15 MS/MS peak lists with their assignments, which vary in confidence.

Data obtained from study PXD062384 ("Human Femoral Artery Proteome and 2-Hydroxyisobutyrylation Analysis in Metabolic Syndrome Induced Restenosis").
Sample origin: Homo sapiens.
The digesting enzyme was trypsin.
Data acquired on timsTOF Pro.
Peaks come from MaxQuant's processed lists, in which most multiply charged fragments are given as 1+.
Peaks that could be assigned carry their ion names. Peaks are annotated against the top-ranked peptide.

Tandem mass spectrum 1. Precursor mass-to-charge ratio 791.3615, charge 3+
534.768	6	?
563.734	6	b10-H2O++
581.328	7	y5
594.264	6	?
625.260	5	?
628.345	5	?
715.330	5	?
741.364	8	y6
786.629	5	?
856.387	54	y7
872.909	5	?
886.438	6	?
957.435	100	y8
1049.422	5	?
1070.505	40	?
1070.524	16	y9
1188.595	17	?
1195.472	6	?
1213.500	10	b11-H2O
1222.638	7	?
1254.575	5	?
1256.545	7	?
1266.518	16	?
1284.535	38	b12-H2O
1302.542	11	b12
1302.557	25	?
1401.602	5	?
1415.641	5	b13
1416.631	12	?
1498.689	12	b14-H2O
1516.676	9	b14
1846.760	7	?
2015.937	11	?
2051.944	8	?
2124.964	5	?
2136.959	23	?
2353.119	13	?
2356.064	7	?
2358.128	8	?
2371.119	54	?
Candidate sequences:
1. SFSTFDKDTDSAITN(+0.98)C(+57.02)ALSYK (fairly high)
Error: +4.3 ppm
Cleavages seen: 5 of 20
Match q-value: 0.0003
Residues the ladder does not order: S1-A12, A17-K21

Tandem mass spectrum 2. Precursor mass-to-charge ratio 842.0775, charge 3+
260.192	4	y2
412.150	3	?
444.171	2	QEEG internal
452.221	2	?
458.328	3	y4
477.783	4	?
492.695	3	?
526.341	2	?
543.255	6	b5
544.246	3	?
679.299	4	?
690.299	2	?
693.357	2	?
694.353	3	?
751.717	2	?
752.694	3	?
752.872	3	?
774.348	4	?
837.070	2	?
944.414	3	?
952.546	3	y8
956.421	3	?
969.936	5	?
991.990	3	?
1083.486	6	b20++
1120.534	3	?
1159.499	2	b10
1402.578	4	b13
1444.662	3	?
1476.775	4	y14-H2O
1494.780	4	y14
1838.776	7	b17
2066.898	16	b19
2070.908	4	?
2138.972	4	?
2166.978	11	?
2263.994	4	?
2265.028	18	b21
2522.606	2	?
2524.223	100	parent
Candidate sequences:
1. VGDRN(+0.98)TEQEEGGEAVHEVEVVIK (fairly high)
2. VGDRNTEQ(+0.98)EEGGEAVHEVEVVIK (very low)
The fragments leave the site open.
Error: +0.7 ppm
Cleavages seen: 9 of 22
Residues the ladder does not order: V1-N5, T6-E9, G11-E13, A14-V15, H16-E17, V18-E19, I22-K23

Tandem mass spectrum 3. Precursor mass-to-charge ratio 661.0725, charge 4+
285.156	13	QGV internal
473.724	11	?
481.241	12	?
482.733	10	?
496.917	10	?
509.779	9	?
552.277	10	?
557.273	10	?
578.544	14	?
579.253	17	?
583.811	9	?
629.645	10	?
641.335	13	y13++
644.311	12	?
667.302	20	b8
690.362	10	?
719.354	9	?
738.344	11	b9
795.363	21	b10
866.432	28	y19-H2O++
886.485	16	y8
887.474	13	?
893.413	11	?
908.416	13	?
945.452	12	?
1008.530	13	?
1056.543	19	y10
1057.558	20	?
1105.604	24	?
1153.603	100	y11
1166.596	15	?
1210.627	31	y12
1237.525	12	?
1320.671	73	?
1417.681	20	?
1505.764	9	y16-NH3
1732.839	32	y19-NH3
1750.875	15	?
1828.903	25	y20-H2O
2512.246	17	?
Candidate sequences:
1. GEGGPP(+15.99)GVAGPP(+15.99)GGSGPAGPP(+15.99)GP(+15.99)QGVKGER (very low)

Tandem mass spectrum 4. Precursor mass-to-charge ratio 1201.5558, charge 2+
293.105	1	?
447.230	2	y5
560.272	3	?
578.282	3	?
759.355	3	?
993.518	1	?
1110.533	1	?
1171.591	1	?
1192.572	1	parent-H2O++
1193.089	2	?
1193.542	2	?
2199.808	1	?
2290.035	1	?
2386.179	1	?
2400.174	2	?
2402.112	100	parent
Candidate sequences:
1. IPQVTPADSGEYVC(+57.02)HVSN(+0.98)GAGSR (low)

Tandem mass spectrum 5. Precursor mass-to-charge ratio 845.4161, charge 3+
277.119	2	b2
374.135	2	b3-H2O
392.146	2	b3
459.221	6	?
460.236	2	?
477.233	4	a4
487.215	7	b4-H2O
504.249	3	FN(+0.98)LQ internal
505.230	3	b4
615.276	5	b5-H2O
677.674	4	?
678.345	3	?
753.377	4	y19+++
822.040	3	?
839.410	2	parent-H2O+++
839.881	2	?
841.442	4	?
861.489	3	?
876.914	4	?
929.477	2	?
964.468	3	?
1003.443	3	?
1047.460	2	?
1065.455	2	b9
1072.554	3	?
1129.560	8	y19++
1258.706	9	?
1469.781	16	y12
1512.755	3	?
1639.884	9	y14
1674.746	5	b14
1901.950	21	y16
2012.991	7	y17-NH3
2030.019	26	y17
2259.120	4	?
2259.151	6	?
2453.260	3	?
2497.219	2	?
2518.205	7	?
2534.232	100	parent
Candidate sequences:
1. EFN(+0.98)LQN(+0.98)M(+15.99)GLPDFHIPENLFLK (fairly high)
Error: +2.6 ppm
Cleavages seen: 7 of 20
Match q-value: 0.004
Residues the ladder does not order: E1-F2, N6-M7, G8-L9, P10-I14, P15-K21

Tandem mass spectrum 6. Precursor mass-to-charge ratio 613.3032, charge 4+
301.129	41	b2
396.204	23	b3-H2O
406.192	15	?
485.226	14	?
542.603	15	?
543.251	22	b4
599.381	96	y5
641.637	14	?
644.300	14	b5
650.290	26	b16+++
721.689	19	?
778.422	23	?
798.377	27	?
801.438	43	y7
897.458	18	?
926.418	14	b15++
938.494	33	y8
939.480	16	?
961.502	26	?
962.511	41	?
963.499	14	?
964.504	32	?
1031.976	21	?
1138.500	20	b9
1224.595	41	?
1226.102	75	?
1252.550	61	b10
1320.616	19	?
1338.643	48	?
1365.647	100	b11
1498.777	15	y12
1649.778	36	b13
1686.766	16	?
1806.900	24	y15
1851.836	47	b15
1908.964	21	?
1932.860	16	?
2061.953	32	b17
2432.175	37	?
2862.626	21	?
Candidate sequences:
1. HYLETGNHWNIFHSDPLIEK (high)
Error: +0.9 ppm
Cleavages seen: 12 of 19
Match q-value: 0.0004
Residues the ladder does not order: H1-Y2, L3-E4, G6-H8, S14-D15, I18-K20

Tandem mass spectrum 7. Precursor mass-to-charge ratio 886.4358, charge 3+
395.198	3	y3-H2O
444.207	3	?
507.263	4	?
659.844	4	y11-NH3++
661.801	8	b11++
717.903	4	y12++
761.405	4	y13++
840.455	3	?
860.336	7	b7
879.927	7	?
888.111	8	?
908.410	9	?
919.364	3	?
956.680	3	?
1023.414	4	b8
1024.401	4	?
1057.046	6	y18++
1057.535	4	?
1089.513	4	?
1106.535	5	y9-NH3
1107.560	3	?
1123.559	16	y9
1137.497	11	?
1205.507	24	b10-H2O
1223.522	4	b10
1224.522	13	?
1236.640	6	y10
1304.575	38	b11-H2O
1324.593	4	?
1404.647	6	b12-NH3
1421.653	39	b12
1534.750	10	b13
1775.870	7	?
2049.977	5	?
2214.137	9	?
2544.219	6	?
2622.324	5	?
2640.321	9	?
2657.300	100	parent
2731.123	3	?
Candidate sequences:
1. RMPC(+57.02)AEDYLSVVLN(-17.03)QLC(+57.02)VLHEK (very low)
2. RMPC(+57.02)AEDYLSVVLNQ(-17.03)LC(+57.02)VLHEK (very low)
The fragments leave the site open.

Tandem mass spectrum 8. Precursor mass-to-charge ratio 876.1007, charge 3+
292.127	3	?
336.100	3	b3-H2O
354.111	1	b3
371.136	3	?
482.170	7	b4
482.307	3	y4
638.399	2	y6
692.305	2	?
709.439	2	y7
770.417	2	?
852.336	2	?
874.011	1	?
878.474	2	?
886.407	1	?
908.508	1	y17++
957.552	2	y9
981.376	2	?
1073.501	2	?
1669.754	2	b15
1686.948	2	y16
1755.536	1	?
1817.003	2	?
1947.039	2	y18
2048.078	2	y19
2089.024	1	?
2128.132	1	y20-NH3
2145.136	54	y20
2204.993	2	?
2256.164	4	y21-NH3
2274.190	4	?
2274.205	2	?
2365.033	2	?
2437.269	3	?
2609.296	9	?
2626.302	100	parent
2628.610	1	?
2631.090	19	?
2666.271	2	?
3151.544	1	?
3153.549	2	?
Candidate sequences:
1. CSYQPTMEGVHTVHVTFAGVPIPR (fairly high)
Error: -1.1 ppm
Cleavages seen: 10 of 23
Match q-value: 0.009
Residues the ladder does not order: C1-Y3, G9-V15, T16-F17, G19-V20, P21-R24

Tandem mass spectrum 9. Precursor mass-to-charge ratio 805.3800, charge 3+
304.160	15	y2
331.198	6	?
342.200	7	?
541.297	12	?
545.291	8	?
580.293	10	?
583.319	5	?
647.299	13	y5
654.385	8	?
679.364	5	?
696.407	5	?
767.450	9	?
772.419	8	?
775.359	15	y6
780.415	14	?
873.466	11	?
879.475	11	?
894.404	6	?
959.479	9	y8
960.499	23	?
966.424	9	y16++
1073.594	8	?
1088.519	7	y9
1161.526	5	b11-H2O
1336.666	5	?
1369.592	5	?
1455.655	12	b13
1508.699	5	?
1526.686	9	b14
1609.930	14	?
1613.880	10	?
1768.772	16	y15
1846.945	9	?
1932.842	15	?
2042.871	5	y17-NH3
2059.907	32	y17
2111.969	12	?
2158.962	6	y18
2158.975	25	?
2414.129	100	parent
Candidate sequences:
1. VGVVQYSHEGTFEAIQLDDER + a sodium ion in place of a proton (+21.982 Da) (site open) (fairly high)

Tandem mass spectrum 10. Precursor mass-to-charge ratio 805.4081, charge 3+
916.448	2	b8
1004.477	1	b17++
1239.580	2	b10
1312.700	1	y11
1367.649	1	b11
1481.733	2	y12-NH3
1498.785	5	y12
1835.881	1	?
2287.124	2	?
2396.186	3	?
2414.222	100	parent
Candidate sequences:
1. KINESTQN(+0.98)WHQLENIGNFIK (low)
2. KIN(+0.98)ESTQNWHQLENIGNFIK (very low)
3. KINESTQ(+0.98)NWHQLENIGNFIK (very low)
The fragments leave the site open.

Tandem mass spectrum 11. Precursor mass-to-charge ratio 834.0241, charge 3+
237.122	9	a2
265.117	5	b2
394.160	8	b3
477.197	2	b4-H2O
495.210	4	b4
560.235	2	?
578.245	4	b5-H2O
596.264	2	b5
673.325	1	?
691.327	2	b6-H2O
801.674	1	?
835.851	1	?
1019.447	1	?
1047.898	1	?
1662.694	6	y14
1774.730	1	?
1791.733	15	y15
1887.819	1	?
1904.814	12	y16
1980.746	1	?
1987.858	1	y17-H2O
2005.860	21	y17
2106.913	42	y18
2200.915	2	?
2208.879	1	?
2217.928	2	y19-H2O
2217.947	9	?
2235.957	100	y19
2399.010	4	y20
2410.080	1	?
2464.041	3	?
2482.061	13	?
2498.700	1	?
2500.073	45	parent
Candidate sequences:
1. TYETTLEKC(+57.02)C(+57.02)AAAD(-18.01)PHEC(+57.02)YAK (very low)
2. TYETT(-18.01)LEKC(+57.02)C(+57.02)AAADPHEC(+57.02)YAK (very low)
3. TYETTLEKC(+57.02)C(+57.02)AAADPHE(-18.01)C(+57.02)YAK (very low)
The fragments leave the site open.

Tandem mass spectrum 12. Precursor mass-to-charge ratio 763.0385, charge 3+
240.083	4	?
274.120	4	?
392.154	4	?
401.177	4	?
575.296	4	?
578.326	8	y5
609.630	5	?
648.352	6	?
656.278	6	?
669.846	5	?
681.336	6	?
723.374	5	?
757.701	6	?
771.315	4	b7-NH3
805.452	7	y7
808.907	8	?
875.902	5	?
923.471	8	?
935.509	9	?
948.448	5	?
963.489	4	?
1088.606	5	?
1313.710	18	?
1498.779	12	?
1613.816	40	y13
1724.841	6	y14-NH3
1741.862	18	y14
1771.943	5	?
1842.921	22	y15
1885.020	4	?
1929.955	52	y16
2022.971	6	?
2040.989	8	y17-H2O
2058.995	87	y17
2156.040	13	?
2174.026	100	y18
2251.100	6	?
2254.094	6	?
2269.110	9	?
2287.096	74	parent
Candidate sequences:
1. IN(+0.98)ESTQNWHQ(+0.98)LENIGNFIK (low)
2. IN(+0.98)ESTQN(+0.98)WHQLENIGNFIK (very low)
3. IN(+0.98)ESTQNWHQLEN(+0.98)IGNFIK (very low)
The fragments leave the site open.

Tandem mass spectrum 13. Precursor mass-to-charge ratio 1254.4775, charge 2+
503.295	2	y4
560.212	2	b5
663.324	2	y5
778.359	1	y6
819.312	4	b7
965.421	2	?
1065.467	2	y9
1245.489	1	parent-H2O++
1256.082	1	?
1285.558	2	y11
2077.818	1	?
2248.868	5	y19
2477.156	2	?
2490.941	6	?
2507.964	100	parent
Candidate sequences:
1. C(+57.02)VN(+0.98)GQC(+57.02)VC(+57.02)DEGYTGEDC(+57.02)SQLR (medium)
2. C(+57.02)VNGQ(+0.98)C(+57.02)VC(+57.02)DEGYTGEDC(+57.02)SQLR (very low)
The fragments leave the site open.

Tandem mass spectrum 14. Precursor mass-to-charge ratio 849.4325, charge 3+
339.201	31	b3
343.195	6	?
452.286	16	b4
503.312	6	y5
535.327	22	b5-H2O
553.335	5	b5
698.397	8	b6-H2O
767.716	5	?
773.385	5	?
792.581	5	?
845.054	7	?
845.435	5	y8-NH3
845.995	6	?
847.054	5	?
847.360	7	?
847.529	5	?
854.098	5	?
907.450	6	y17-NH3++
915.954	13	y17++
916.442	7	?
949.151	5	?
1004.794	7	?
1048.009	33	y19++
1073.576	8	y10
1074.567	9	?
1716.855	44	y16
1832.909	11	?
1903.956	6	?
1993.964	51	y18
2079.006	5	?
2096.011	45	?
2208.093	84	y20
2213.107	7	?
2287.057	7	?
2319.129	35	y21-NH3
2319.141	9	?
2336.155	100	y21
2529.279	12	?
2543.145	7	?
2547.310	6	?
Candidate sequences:
1. (+26.02)-AIQLTYNPDESSKPNMIDAATLK (very low)

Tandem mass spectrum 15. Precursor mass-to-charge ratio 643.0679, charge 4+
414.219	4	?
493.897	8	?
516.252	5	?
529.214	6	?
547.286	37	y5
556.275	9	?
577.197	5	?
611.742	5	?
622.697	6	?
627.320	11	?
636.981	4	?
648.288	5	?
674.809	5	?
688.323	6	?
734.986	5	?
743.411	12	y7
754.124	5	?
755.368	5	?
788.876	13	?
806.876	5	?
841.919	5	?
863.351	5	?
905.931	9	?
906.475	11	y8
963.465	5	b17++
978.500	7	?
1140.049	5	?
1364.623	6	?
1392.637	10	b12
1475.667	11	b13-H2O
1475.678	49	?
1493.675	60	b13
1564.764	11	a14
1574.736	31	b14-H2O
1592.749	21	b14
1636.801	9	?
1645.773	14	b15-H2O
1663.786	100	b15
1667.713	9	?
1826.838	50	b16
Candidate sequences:
1. KT(-18.01)HIQDNHDGTYTVAYVPDVTGR (very low)
2. KTHIQDNHDGT(-18.01)YTVAYVPDVTGR (very low)
3. KTHIQDNHD(-18.01)GTYTVAYVPDVTGR (very low)
4. KTHIQD(-18.01)NHDGTYTVAYVPDVTGR (very low)
The fragments leave the site open.